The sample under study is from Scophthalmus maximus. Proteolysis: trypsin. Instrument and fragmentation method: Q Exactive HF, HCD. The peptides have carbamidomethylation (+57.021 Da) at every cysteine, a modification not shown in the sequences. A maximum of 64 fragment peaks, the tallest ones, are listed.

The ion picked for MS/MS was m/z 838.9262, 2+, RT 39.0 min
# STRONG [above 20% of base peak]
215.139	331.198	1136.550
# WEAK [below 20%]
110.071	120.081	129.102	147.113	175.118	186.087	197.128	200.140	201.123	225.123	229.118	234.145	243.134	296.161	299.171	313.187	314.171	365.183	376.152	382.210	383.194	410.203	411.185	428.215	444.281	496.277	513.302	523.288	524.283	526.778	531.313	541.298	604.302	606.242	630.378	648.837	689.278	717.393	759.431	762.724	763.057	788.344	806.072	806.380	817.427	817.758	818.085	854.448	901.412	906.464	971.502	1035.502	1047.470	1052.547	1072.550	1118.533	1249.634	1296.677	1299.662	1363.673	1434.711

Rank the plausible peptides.
1. ELANITEM[Oxidation]EVSIPSK	near certain, 99%

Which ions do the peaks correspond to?
129.102: y1-H2O, 147.113: y1, 186.087: internal AN, 201.123: internal SI, 215.139: a2, 225.123: b2-H2O, 229.118: internal EV, 234.145: y2, 243.134: b2, 296.161: b3-H2O, 299.171: internal LAN, 313.187: y3-H2O, 314.171: b3, 331.198: y3, 376.152: internal M[Oxidation]EV, 410.203: b4-H2O, 411.185: b4-NH3, 428.215: b4, 444.281: y4, 513.302: y5-H2O, 523.288: b5-H2O, 531.313: y5, 541.298: b5, 630.378: y6, 759.431: y7, 906.464: y8, 971.502: y9-CH4SO, 1035.502: y9, 1047.470: b9, 1072.550: y10-CH4SO, 1118.533: y10-H2O, 1136.550: y10, 1249.634: y11, 1363.673: y12, 1434.711: y13

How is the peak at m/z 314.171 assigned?
m/z 314.171 is assigned as b3, that is, the first 3 residues (ELA), charge 1+.

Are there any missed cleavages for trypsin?
Zero.